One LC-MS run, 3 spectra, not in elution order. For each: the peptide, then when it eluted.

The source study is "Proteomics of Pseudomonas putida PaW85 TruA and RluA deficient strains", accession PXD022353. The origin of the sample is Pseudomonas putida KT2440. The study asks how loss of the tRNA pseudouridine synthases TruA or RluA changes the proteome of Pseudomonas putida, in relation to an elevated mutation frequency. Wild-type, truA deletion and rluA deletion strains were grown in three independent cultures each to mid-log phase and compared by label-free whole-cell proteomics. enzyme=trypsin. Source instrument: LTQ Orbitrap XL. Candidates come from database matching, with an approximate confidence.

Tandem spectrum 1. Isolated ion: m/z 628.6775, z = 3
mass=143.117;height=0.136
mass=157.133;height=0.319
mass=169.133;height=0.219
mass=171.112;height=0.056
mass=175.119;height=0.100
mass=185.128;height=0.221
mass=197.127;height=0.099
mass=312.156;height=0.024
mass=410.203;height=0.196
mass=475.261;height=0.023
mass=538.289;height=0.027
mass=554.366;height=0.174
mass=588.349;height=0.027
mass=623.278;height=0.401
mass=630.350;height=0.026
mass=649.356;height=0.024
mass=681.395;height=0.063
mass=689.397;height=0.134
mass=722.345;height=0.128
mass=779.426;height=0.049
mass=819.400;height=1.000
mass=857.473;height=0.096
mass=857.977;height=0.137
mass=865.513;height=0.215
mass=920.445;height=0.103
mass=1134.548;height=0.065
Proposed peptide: ALLKQPVDVTPVWMMR
Probability correct: 99%
Fragment assignments:
  157.133 a2
  169.133 internal PV-CO
  175.119 y1
  185.128 b2
  197.127 internal PV
  312.156 internal PVD
  410.203 y6++
  554.366 b5
  623.278 y4
  722.345 y5
  819.400 y6
  865.513 b8
  920.445 y7
  1134.548 y9
Elution time: 180.9 minutes

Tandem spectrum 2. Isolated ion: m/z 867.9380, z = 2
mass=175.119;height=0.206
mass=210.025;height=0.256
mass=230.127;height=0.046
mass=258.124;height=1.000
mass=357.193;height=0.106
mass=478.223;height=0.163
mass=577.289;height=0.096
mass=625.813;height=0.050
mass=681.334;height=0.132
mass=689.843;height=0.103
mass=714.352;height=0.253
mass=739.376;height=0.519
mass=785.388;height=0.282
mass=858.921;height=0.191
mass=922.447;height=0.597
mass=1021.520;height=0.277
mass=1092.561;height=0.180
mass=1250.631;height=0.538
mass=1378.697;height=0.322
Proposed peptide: AWVQGTAVHAHVSTDR
Probability correct: 99%
Fragment assignments:
  175.119 y1
  230.127 a2
  258.124 b2
  357.193 b3
  478.223 y4
  577.289 y5
  625.813 y12++
  681.334 y13-NH3++
  689.843 y13++
  714.352 b7
  739.376 y14++
  785.388 y7
  858.921 parent-H2O++
  922.447 y8
  1021.520 b10
  1092.561 y10
  1250.631 y12
  1378.697 y13
Elution time: 67.8 minutes

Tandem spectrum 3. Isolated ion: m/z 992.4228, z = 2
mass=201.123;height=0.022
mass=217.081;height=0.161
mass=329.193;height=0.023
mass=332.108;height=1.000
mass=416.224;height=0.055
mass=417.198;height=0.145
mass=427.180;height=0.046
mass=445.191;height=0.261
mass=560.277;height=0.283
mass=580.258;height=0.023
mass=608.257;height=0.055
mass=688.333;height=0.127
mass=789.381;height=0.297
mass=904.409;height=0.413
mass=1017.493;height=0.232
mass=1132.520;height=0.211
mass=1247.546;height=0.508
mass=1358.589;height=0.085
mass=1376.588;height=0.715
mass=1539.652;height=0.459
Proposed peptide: SEDLYEDDLDTQGSSGPR
Probability correct: 99%
Fragment assignments:
  217.081 b2
  329.193 y3
  332.108 b3
  416.224 y4
  417.198 a4
  427.180 b4-H2O
  445.191 b4
  560.277 y6
  580.258 a5
  608.257 b5
  688.333 y7
  789.381 y8
  904.409 y9
  1017.493 y10
  1132.520 y11
  1247.546 y12
  1358.589 y13-H2O
  1376.588 y13
  1539.652 y14
Elution time: 107.2 minutes